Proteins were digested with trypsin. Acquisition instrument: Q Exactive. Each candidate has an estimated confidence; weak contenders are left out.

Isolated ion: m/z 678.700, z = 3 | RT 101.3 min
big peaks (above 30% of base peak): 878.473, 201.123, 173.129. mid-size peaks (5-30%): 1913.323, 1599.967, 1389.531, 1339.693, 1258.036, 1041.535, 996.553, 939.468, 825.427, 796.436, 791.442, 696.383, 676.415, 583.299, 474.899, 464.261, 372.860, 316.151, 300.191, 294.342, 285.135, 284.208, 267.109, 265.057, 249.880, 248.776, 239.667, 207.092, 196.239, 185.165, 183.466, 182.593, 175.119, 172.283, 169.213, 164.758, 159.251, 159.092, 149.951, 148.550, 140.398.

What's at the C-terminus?
Residue: arginine (R).

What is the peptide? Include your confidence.
SLVIFHEGLVNELNFFR (0.99)

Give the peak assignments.
173.129,a_2
175.119,y_1
201.123,b_2
267.109,HE internal
285.135,FH internal
300.191,b_3
583.299,y_4
696.383,y_5
825.427,y_6
939.468,y_7
996.553,b_9

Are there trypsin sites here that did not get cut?
Zero missed sites.

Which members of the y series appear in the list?
y1, y4, y5, y6 and y7.

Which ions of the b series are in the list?
b2, b3 and b9.